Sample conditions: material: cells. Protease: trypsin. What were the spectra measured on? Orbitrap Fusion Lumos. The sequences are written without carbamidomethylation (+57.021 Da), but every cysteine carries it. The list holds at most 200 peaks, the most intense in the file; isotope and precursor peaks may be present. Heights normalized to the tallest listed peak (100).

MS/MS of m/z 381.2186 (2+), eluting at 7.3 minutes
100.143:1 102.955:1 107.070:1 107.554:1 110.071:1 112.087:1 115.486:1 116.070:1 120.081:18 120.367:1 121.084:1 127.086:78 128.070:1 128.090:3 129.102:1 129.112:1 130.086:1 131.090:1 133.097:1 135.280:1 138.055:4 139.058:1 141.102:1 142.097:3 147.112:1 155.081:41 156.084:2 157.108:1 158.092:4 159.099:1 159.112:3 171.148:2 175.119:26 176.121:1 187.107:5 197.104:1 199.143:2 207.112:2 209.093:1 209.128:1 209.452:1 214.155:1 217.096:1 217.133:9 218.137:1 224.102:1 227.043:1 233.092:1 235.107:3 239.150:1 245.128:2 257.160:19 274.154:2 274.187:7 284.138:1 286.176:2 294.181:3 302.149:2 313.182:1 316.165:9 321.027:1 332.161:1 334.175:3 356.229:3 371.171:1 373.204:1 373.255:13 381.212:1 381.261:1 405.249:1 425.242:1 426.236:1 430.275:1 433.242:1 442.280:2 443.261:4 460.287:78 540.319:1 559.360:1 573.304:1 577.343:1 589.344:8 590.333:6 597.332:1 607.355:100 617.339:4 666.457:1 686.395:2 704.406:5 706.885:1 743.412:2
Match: GPFSVVR
ID confidence: very strong
Runners-up: none
Mods: none
Mass error: -0.7 ppm
Matched intensity: 92%
Backbone bonds with an ion: 6 of 6
Observed mass: 760.423 Da
Order not shown by the fragments: none
Annotation:
607.355 → y5+
460.287 → y4+
127.086 → a2+
155.081 → b2+
175.119 → y1+
257.160 → y2-NH3+
120.081 → imm F
373.255 → y3+
217.133 → int PF-CO
316.165 → int FSV-H2O
589.344 → y5-H2O+
274.187 → y2+
590.333 → y5-NH3+
704.406 → y6+
187.107 → int SV
158.092 → y1-NH3+
443.261 → y4-NH3+
235.107 → int FS
159.112 → int SV-CO
128.090 → a2+ isotope
356.229 → y3-NH3+
334.175 → int FSV
442.280 → y4-H2O+
686.395 → y6-H2O+
286.176 → int SVV
199.143 → int VV
245.128 → int PF
302.149 → b3+
171.148 → int VV-CO
274.154 → a3+
207.112 → int FS-CO
156.084 → b2+ isotope
284.138 → b3-H2O+
217.096 → int FS-H2O
121.084 → imm F isotope
332.161 → int PFS
371.171 → b4-H2O+
433.242 → int FSVV
176.121 → y1+ isotope
112.087 → imm R-NH3
218.137 → int PF-CO isotope
157.108 → y1-H2O+
129.112 → imm R